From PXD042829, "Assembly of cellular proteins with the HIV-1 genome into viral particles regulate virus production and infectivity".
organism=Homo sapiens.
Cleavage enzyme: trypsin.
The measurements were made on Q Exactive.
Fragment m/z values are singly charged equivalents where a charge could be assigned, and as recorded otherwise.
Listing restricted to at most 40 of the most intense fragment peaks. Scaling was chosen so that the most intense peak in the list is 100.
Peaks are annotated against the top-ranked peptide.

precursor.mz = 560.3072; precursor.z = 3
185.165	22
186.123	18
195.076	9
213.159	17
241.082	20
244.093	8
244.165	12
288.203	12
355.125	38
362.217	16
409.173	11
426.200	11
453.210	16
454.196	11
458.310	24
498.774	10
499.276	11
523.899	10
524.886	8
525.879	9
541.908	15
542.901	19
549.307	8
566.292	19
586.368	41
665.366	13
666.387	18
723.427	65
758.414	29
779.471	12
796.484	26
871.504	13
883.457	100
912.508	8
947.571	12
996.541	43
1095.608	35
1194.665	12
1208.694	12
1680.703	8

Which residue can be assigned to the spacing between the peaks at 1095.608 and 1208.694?
That is a gap of 113.086, so it matches leucine or isoleucine (L/I) (residue mass 113.084).

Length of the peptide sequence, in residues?
The peptide has 14 residues.

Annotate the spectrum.
185.165: internal VL-CO | 213.159: internal VL | 241.082: b_2-NH3 | 244.093: internal EN | 288.203: y_2 | 355.125: b_3-NH3 | 362.217: y_6²⁺ | 453.210: b_4-H2O | 454.196: b_4-NH3 | 458.310: y_4 | 498.774: y_8²⁺ | 499.276: y_8²⁺ iso1 | 566.292: b_5-H2O | 586.368: y_5 | 665.366: b_6-H2O | 723.427: y_6 | 883.457: y_7 | 996.541: y_8 | 1095.608: y_9 | 1208.694: y_10

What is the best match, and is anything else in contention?
QENVLVIC(+57.02)HQAVLR, probability 0.99

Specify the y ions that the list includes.
y2, y4, y5, y6, y7, y8, y9 and y10.

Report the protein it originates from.
6-phosphofructo-2-kinase/fructose-2,6-bisphosphatase 3 (PFKFB3, Q16875), residues 380 to 393.

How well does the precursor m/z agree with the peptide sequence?
With a calculated m/z of 560.3068, the error comes to +0.8 ppm.

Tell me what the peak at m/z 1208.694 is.
At m/z 1208.694: y_10, corresponding to the last 10 residues (LVICHQAVLR), charge 1+.